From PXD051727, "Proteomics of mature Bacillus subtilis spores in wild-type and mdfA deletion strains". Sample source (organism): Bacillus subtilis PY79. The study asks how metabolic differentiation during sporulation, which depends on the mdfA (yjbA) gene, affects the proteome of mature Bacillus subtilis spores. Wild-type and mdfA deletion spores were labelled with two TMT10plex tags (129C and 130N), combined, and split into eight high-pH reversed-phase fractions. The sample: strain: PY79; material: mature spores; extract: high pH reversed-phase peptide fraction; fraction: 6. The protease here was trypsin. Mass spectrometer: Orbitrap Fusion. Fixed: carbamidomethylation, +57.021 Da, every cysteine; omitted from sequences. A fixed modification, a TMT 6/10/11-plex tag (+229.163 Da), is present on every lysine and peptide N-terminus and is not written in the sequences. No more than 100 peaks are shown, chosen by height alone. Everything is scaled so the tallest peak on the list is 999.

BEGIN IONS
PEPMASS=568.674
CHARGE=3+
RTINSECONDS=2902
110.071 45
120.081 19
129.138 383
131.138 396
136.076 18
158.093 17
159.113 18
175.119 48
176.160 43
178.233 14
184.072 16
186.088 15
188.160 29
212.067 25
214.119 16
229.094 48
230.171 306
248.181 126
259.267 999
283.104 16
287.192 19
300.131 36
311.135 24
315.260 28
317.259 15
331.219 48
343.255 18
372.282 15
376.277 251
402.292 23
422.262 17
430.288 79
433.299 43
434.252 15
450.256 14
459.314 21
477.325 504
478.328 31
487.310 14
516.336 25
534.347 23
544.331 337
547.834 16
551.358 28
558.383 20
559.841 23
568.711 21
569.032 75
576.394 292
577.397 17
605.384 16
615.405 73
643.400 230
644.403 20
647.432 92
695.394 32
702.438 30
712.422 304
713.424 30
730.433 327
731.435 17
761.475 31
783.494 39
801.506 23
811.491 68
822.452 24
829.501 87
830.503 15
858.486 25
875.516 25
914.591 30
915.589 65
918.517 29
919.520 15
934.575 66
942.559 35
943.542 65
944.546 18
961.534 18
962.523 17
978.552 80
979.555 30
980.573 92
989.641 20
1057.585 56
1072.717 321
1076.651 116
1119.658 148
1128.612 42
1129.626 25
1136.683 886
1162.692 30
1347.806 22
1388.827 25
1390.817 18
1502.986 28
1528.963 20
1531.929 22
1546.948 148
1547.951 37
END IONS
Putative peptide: TVNVSVNNAVTK (confidence 99%)
Monoisotopic mass: 1702.9983 Da
Bond coverage: 11 of 11
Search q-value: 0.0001
Species: Bacillus subtilis
Stretches of unproven order: none
Explained peaks: 376.277 [y1], 477.325 [y2], 576.394 [y3], 647.432 [y4], 761.475 [y5], 875.516 [y6], 331.219 [b1], 430.288 [b2], 544.331 [b3], 643.400 [b4], 730.433 [b5], 829.501 [b6], 943.542 [b7], 1057.585 [b8], 459.314 [y2-H2O], 558.383 [y3-H2O], 858.486 [y6-NH3], 712.422 [b5-H2O], 811.491 [b6-H2O], 402.292 [a2], 516.336 [a3], 615.405 [a4], 702.438 [a5], 801.506 [a6], 300.131 [int(NNA)], 230.171 [cleaved tag], 129.138 [tag reporter], 131.138 [tag reporter], 478.328 [y2 M+1], 577.397 [y3 M+1], 644.403 [b4 M+1], 713.424 [b5-H2O M+1], 731.435 [b5 M+1], 830.503 [b6 M+1], 944.546 [b7 M+1]